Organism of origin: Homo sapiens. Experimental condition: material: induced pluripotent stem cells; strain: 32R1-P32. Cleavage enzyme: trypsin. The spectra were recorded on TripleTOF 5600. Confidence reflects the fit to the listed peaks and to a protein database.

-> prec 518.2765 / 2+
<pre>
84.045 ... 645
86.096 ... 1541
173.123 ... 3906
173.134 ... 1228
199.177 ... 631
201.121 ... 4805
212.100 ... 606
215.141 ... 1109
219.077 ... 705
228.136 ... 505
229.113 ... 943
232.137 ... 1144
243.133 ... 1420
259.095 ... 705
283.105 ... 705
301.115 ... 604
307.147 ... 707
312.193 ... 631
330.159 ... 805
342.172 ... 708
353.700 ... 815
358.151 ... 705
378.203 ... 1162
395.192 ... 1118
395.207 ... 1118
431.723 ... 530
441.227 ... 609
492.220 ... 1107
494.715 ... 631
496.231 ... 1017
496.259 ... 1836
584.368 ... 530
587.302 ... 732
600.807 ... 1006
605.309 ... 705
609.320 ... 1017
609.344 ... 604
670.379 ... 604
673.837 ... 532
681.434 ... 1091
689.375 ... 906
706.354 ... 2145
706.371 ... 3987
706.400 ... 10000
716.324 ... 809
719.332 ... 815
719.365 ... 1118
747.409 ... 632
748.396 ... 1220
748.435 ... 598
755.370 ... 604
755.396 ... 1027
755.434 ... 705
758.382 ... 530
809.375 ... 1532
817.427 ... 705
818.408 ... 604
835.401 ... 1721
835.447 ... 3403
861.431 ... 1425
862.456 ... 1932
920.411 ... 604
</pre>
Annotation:
706.400 → y6
201.121 → b2
835.447 → y7
496.259 → y4
86.096 → imm(L/I)
861.431 → b8
378.203 → internal LTY
232.137 → y2
395.207 → y3
689.375 → y6-17
353.700 → y6^2
817.427 → y7-18
84.045 → imm(E-18)
312.193 → internal PLT
609.344 → y5
818.408 → y7-17
Best candidate: SIEPLTYGR
Confidence in the match: almost certain, 99%
Other contenders: nothing close
PTMs: none
Elemental formula: C46H74N12O15
Precursor error: -1.2 ppm
From protein: Activating signal cointegrator 1 complex subunit 3 (ASCC3, Q8N3C0)
Protein's organism: Homo sapiens
Precursor neutral mass: 1034.538 Da
Residues the ladder does not order: S1-I2